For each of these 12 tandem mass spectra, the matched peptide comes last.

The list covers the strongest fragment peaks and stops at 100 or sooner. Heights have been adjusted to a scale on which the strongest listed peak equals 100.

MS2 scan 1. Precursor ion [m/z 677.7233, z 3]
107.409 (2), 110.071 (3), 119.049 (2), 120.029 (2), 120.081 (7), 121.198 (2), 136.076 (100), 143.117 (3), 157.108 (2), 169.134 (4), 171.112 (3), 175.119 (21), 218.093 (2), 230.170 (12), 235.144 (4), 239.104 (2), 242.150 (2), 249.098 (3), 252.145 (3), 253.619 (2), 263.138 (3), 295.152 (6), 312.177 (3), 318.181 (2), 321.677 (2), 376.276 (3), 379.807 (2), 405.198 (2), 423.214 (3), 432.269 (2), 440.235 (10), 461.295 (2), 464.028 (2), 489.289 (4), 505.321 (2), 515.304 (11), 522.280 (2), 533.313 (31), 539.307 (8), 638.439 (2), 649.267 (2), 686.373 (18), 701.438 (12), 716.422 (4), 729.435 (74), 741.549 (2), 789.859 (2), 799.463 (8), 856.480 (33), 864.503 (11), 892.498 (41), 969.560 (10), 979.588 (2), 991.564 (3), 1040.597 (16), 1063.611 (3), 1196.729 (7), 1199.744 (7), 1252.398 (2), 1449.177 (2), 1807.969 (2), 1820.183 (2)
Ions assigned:
- 110.071: imm H
- 120.081: imm F
- 136.076: imm Y
- 143.117: int VA-CO
- 157.108: y1-H2O
- 171.112: int VA
- 175.119: y1
- 230.170: whole tag
- 235.144: int VY-CO
- 242.150: int ALG
- 263.138: int VY
- 295.152: y2-NH3
- 312.177: y2
- 318.181: int GIF
- 423.214: y3-NH3
- 432.269: b2
- 440.235: y3
- 505.321: a3
- 515.304: b3-H2O
- 522.280: y4-NH3
- 533.313: b3
- 539.307: y4
- 686.373: y5
- 701.438: a5
- 729.435: b5
- 799.463: y6
- 856.480: y7
- 864.503: a6
- 892.498: b6
- 969.560: y8
- 991.564: b7
- 1040.597: y9
Putative IDs:
* (tmt)-TTTPVYVALGIFVQHR (confident)
Mass error: -1.7 ppm | Share of listed intensity explained: 85% | Organism: Homo sapiens | Neutral mass: 2030.148 Da

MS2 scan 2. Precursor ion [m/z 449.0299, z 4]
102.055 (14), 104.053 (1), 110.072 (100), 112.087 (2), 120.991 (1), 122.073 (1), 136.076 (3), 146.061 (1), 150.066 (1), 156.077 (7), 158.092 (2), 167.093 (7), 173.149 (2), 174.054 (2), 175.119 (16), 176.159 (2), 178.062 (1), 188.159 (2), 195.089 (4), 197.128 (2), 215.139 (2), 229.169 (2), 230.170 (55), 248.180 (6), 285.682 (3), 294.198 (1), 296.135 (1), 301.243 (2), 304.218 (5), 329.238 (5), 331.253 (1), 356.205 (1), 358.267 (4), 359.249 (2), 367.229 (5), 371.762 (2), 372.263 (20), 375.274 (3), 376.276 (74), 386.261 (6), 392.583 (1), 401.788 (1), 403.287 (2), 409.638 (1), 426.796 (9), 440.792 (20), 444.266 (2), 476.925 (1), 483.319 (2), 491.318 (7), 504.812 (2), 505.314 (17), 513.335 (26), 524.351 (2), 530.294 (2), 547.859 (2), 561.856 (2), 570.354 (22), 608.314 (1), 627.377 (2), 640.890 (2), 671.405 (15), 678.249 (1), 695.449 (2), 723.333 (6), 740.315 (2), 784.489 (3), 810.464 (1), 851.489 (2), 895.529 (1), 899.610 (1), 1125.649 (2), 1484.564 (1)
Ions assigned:
- 102.055: imm E
- 110.072: imm H
- 167.093: int GH-CO
- 195.089: int GH
- 197.128: int LT-H2O
- 215.139: int LT
- 230.170: whole tag
- 285.682: y3++
- 294.198: b4+++
- 296.135: int TGH
- 301.243: a1
- 329.238: b1
- 358.267: a2
- 359.249: y1-NH3
- 372.263: b3++
- 376.276: y1
- 386.261: b2
- 440.792: b4++
- 505.314: b5++
- 513.335: y2
- 561.856: b6++
- 570.354: y3
- 640.890: b8++
- 671.405: y4
- 784.489: y5
- 895.529: y6-H2O
Putative IDs:
* (tmt)-VGK(tmt)HELTGHK(tmt) (confident)
Mass error: -1.3 ppm | Share of listed intensity explained: 76% | Organism: Homo sapiens | Neutral mass: 1792.090 Da

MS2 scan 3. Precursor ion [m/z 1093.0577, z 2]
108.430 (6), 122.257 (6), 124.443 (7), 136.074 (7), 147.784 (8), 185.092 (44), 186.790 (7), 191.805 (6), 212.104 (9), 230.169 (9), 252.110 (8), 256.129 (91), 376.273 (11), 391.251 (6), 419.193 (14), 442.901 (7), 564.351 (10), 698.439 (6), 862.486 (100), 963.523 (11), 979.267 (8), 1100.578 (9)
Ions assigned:
- 136.074: imm Y
- 185.092: b2
- 212.104: int PN
- 230.169: whole tag
- 252.110: int NH
- 256.129: b3
- 376.273: y1
- 419.193: b4
- 564.351: y3
- 862.486: y6
- 963.523: y7
- 1100.578: y8
Putative IDs:
* (ac)-AAAYLDPNLNHTPNSSTK(tmt) (fairly confident)
Mass error: -0.3 ppm | Share of listed intensity explained: 83% | Organism: Homo sapiens | Neutral mass: 2184.101 Da

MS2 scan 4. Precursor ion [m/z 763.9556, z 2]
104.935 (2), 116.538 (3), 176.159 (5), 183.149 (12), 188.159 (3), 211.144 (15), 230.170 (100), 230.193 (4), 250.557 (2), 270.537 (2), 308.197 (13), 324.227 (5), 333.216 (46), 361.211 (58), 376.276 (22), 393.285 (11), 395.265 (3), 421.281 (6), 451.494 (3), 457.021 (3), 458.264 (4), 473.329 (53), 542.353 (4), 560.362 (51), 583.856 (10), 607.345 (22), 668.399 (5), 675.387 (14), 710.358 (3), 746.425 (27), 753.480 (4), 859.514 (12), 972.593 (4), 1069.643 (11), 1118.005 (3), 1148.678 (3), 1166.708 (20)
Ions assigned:
- 183.149: int PL-CO
- 211.144: int PL
- 230.170: whole tag
- 308.197: int PPL
- 324.227: int PLI
- 333.216: a1
- 361.211: b1
- 376.276: y1
- 395.265: int PLIA
- 421.281: int PPLI
- 458.264: b2
- 473.329: y2
- 542.353: y3-H2O
- 560.362: y3
- 583.856: y9++
- 607.345: int PPLIAD
- 668.399: b4
- 675.387: y4
- 746.425: y5
- 859.514: y6
- 972.593: y7
- 1069.643: y8
- 1148.678: y9-H2O
- 1166.708: y9
Putative IDs:
* (tmt)-MPPLIADSPK(tmt) (confident)
Mass error: +1.5 ppm | Share of listed intensity explained: 91% | Organism: Homo sapiens | Neutral mass: 1525.897 Da

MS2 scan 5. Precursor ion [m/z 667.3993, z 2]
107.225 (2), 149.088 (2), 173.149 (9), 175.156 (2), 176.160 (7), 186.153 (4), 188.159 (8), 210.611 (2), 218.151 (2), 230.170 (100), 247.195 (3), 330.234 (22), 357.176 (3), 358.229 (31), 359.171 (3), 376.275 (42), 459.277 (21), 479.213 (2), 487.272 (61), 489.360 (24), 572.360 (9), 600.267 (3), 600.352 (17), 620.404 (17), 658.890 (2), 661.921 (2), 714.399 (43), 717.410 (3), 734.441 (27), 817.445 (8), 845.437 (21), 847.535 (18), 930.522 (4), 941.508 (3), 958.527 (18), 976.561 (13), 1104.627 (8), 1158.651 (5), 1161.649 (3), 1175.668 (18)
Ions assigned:
- 230.170: whole tag
- 330.234: a1
- 357.176: int EIN
- 358.229: b1
- 376.275: y1
- 459.277: a2
- 487.272: b2
- 489.360: y2
- 572.360: a3
- 600.352: b3
- 620.404: y3
- 658.890: precursor-NH3++
- 714.399: b4
- 717.410: y4-NH3
- 734.441: y4
- 817.445: a5
- 845.437: b5
- 847.535: y5
- 930.522: a6
- 941.508: b6-NH3
- 958.527: b6
- 976.561: y6
Putative IDs:
* (tmt)-QEINMLK(tmt) (confident)
Mass error: -0.0 ppm | Share of listed intensity explained: 86% | Neutral mass: 1332.784 Da

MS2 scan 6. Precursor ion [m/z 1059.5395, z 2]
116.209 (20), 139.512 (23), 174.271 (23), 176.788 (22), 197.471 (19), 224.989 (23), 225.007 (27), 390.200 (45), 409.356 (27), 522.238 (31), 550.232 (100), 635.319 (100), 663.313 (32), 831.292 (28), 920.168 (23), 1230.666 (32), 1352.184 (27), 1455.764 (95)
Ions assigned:
- 390.200: b1
- 522.238: a2
- 550.232: b2
- 635.319: a3
- 663.313: b3
- 1230.666: y11
- 1455.764: y13
Putative IDs:
* (tmt)-C(cam)C(cam)LPQPGETSNLIIMR (fairly confident)
Mass error: +0.5 ppm | Share of listed intensity explained: 62% | Organism: Homo sapiens | Neutral mass: 2117.064 Da

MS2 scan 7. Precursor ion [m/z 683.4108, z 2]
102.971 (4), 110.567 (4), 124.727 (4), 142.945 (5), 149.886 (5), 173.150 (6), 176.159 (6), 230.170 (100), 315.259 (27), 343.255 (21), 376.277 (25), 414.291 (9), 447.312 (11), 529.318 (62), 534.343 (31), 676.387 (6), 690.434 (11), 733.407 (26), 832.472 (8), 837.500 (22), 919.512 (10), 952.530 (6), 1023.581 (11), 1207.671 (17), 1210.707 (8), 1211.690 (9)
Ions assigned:
- 230.170: whole tag
- 315.259: a1
- 343.255: b1
- 376.277: y1
- 414.291: b2
- 447.312: y2
- 529.318: b3
- 534.343: y3
- 676.387: b4
- 690.434: y5
- 733.407: b5
- 832.472: b6
- 837.500: y6
- 919.512: b7
- 952.530: y7
Putative IDs:
* (tmt)-LADFGVSAK(tmt) (confident)
Mass error: +0.1 ppm | Share of listed intensity explained: 83% | Neutral mass: 1364.807 Da

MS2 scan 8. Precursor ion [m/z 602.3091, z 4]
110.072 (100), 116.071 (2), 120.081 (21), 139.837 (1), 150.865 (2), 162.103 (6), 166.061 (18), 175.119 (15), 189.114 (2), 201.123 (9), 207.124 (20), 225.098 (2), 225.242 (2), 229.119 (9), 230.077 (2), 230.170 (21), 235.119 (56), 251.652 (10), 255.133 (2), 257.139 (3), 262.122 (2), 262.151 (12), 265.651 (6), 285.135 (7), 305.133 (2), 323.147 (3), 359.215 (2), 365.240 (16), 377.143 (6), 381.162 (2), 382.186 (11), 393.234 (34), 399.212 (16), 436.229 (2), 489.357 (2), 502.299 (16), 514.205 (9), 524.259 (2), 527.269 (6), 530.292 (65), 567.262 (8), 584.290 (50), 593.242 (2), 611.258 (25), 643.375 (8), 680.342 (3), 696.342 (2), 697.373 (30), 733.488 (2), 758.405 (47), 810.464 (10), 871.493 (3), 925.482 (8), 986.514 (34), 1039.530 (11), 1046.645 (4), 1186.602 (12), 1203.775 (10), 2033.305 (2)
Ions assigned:
- 110.072: imm H
- 120.081: imm F
- 175.119: y1
- 201.123: int ID-CO
- 207.124: int PH-CO
- 225.098: int HS
- 229.119: int ID
- 230.077: int ND
- 230.170: whole tag
- 235.119: int PH
- 255.133: y4-H2O++
- 257.139: int HF-CO
- 262.151: y2
- 265.651: b2++
- 285.135: int HF
- 323.147: int GQH
- 365.240: a1
- 377.143: int FND
- 382.186: y3-NH3
- 393.234: b1
- 399.212: y3
- 436.229: int LGQH
- 502.299: a2
- 514.205: int HFND
- 527.269: y4
- 530.292: b2
- 567.262: y5-NH3
- 584.290: y5
- 611.258: int PHFND
- 643.375: b3
- 680.342: y6-NH3
- 697.373: y6
- 758.405: b4
- 810.464: y7
- 871.493: b5
- 925.482: y8
- 986.514: b6
- 1039.530: y9
- 1186.602: y10
Putative IDs:
* (tmt)-YHIDLDPHFNDILGQHSR (confident)
Mass error: -0.3 ppm | Share of listed intensity explained: 90% | Organism: Homo sapiens | Neutral mass: 2405.207 Da

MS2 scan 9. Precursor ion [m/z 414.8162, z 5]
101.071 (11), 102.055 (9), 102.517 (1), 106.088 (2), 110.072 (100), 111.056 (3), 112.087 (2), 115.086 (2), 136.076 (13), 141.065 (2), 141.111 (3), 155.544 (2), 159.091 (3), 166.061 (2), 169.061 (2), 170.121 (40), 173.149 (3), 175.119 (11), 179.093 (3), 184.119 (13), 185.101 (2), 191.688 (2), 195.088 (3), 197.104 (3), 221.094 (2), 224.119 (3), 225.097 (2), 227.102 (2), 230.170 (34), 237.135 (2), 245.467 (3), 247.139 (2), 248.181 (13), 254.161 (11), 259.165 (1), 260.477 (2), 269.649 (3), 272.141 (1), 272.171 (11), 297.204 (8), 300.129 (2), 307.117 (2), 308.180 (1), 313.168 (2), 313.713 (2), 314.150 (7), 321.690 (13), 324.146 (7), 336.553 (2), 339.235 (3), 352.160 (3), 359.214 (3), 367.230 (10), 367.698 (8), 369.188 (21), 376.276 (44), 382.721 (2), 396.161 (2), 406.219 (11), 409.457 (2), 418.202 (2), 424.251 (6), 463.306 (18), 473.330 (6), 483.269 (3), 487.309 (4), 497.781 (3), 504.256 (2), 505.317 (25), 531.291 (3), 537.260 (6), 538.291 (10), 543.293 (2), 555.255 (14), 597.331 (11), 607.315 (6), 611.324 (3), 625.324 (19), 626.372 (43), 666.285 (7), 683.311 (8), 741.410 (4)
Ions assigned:
- 101.071: imm Q
- 102.055: imm E
- 110.072: imm H
- 112.087: imm R-NH3
- 136.076: imm Y
- 184.119: b1++
- 197.104: int SH-CO
- 225.097: int SH
- 227.102: int EP
- 230.170: whole tag
- 254.161: int PR
- 269.649: b3++
- 313.168: b4++
- 339.235: a1
- 367.230: b1
- 369.188: int PRD
- 376.276: y1
- 396.161: int GNSH
- 424.251: b2
- 463.306: y2
- 497.781: y6++
- 538.291: b3
- 597.331: a4
- 607.315: b4-H2O
- 625.324: b4
- 626.372: y3
- 741.410: y4
Putative IDs:
* (tmt)-HGNSHQGEPRDYSK(tmt) (confident)
Mass error: +0.1 ppm | Share of listed intensity explained: 59% | Organism: Homo sapiens | Neutral mass: 2069.045 Da

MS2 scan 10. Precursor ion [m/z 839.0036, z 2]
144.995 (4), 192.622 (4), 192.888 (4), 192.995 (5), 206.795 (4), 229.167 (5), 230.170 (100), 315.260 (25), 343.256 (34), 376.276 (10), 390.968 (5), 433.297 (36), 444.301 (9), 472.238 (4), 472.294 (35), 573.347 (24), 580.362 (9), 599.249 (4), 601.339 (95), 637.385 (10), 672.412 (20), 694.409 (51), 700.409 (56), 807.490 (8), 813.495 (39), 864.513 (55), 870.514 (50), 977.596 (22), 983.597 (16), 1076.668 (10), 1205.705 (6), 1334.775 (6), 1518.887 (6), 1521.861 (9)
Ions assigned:
- 230.170: whole tag
- 315.260: a1
- 343.256: b1
- 376.276: y1
- 433.297: y2
- 444.301: a2
- 472.294: b2
- 573.347: a3
- 580.362: y3
- 601.339: b3
- 637.385: y4
- 672.412: a4
- 694.409: y5
- 700.409: b4
- 807.490: y6
- 813.495: b5
- 864.513: y7
- 870.514: b6
- 977.596: y8
- 983.597: b7
- 1076.668: y9
- 1205.705: y10
Putative IDs:
* (tmt)-LEEVIGIGGFGK(tmt) (confident)
Mass error: +0.7 ppm | Share of listed intensity explained: 92% | Organism: Homo sapiens | Neutral mass: 1675.993 Da

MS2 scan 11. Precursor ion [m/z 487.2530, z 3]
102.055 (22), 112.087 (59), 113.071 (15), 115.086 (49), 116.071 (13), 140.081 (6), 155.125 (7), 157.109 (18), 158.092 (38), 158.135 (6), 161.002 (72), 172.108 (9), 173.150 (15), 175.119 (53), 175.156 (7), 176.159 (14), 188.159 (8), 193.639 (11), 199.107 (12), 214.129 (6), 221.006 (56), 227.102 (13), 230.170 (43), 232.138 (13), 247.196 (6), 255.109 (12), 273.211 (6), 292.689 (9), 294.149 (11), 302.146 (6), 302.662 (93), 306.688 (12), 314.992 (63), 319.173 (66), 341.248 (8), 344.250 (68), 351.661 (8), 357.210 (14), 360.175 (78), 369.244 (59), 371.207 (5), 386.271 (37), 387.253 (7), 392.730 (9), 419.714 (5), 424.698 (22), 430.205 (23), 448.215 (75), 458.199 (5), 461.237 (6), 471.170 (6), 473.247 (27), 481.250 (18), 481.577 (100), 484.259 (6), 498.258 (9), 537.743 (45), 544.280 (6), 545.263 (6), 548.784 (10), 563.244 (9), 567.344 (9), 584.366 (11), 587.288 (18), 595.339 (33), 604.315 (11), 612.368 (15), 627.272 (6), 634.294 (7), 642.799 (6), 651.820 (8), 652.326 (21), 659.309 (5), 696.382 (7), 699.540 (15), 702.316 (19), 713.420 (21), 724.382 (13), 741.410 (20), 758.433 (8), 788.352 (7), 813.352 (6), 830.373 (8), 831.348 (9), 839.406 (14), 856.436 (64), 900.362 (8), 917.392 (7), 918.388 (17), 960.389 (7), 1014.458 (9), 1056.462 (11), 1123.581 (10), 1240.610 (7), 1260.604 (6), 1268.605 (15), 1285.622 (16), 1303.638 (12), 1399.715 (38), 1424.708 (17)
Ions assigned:
- 102.055: imm E
- 112.087: imm R-NH3
- 157.109: y1-H2O
- 158.092: y1-NH3
- 175.119: y1
- 193.639: b1++
- 199.107: int PE-CO
- 214.129: y2-H2O
- 227.102: int PE
- 230.170: whole tag
- 232.138: y2
- 294.149: y5-NH3++
- 302.146: y3-NH3
- 302.662: y5++
- 306.688: b3++
- 319.173: y3
- 351.661: y6-NH3++
- 360.175: y6++
- 371.207: b4++
- 386.271: b1
- 419.714: b5-H2O++
- 424.698: y7++
- 430.205: y4-H2O
- 448.215: y4
- 471.170: int PEED
- 481.250: precursor-H2O+++
- 481.577: precursor-NH3+++
- 498.258: b6-NH3++
- 537.743: y9++
- 584.366: a3
- 587.288: y5-NH3
- 595.339: b3-NH3
- 604.315: y5
- 612.368: b3
- 627.272: int PEEDR
- 702.316: y6-NH3
- 724.382: b4-NH3
- 741.410: b4
- 830.373: y7-H2O
- 839.406: b5-NH3
- 856.436: b5
- 1056.462: y9-H2O
- 1268.605: b9-NH3
- 1285.622: b9
Putative IDs:
* (tmt)-RPEEDRESGR (confident)
Mass error: -0.4 ppm | Share of listed intensity explained: 57% | Organism: Homo sapiens | Neutral mass: 1458.737 Da

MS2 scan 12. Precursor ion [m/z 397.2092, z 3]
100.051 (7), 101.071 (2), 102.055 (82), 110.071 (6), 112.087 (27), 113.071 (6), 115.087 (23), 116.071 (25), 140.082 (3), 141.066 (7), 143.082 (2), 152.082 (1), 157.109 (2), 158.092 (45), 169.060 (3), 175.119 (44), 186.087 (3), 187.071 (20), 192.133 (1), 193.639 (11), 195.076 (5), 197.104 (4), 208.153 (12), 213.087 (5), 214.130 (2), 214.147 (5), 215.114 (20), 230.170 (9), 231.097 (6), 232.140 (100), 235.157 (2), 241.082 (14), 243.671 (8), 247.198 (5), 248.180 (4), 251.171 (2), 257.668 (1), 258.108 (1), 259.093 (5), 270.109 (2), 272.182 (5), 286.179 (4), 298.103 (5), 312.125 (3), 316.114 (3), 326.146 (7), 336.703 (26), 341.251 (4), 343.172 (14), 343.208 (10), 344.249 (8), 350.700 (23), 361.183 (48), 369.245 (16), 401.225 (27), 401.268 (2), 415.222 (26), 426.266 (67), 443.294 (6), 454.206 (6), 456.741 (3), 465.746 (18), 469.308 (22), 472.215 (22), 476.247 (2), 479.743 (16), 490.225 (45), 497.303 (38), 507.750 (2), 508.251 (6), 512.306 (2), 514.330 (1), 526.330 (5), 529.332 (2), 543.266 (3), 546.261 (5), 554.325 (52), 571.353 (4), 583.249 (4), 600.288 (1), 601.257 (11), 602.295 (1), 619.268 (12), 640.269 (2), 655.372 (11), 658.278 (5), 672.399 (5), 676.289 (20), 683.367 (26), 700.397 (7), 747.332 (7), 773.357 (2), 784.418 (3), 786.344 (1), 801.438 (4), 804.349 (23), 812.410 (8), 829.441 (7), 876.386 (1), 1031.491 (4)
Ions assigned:
- 102.055: imm E
- 112.087: imm R-NH3
- 157.109: y1-H2O
- 158.092: y1-NH3
- 169.060: int GE-H2O
- 175.119: y1
- 186.087: int GAG
- 187.071: int GE
- 193.639: b1++
- 214.130: y2-H2O
- 215.114: y2-NH3
- 230.170: whole tag
- 231.097: int EE-CO
- 232.140: y2
- 241.082: int EE-H2O
- 257.668: b3++
- 258.108: int AGE
- 259.093: int EE
- 286.179: b4++
- 298.103: int GEE-H2O
- 316.114: int GEE
- 343.172: y3-H2O
- 350.700: b5++
- 361.183: y3
- 415.222: b6++
- 426.266: b2-NH3
- 443.294: b2
- 472.215: y4-H2O
- 479.743: b7++
- 490.225: y4
- 497.303: b3-NH3
- 508.251: b8++
- 514.330: b3
- 554.325: b4-NH3
- 571.353: b4
- 601.257: y5-H2O
- 619.268: y5
- 658.278: y6-H2O
- 672.399: a5
- 676.289: y6
- 683.367: b5-NH3
- 700.397: b5
- 747.332: y7
- 786.344: y8-H2O
- 801.438: a6
- 804.349: y8
- 812.410: b6-NH3
- 829.441: b6
Putative IDs:
* (tmt)-RGAGEEEGR (confident)
Mass error: +0.6 ppm | Share of listed intensity explained: 73% | Organism: Homo sapiens | Neutral mass: 1188.606 Da

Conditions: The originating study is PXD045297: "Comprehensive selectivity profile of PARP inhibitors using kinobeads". Source species: Homo sapiens. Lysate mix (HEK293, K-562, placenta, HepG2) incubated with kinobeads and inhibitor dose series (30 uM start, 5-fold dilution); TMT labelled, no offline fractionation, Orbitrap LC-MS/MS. Proteins were proteolysed with trypsin.